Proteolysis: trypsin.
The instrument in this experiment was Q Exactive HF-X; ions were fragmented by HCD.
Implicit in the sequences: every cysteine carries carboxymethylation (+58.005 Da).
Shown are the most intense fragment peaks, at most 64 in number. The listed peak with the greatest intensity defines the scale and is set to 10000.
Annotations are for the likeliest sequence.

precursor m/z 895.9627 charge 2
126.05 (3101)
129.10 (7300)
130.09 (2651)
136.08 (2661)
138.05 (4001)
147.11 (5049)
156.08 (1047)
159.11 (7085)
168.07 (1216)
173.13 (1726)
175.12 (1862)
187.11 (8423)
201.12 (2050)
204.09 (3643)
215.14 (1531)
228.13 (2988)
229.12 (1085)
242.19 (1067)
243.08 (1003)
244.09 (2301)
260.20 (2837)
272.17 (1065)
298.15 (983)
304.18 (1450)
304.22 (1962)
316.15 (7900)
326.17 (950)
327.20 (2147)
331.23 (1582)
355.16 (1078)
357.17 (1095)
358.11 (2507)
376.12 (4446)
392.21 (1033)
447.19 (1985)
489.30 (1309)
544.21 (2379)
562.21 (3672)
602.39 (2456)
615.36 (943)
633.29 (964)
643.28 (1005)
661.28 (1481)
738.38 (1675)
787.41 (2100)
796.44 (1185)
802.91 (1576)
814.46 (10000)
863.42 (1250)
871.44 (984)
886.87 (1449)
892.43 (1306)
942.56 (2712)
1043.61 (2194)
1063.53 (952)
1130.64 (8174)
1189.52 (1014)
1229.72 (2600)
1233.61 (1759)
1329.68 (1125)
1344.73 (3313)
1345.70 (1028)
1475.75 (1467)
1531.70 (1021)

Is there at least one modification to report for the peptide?
No, there is none to report.

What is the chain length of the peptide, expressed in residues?
Number of residues: 17.

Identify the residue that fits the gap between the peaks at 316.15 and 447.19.
It works out to 131.04, which fits methionine (M) (residue mass 131.04).

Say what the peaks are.
147.11 y1, 260.20 y2, 331.23 y3, 489.30 y5, 602.39 y6, 814.46 y8, 942.56 y9, 1043.61 y10, 1130.64 y11, 1229.72 y12, 615.36 y12++, 1344.73 y13, 1475.75 y14, 738.38 y14++, 802.91 y15++, 187.11 b2, 316.15 b3, 447.19 b4, 562.21 b5, 661.28 b6, 1189.52 b11, 1531.70 b15, 129.10 y1-H2O, 130.09 y1-NH3, 242.19 y2-H2O, 796.44 y8-H2O, 544.21 b5-H2O, 643.28 b6-H2O, 159.11 a2, 633.29 a6, 173.13 int(LS-CO), 201.12 int(LS), 229.12 int(VE), 326.17 int(PDL), 327.20 int(TKP), 358.11 int(EMD-H2O), 376.12 int(EMD)

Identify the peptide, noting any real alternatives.
SVEMDVSTKPDLSAALK (prob. 0.99)

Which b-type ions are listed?
b2, b3, b4, b5, b6, b11 and b15.

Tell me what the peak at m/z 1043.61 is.
Ion: y10. m/z: 1043.61. Corresponds to the last 10 residues (TKPDLSAALK), charge 1+.

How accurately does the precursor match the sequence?
Theoretical m/z = 895.9639, thus error = -1.3 ppm.

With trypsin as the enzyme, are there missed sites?
Zero.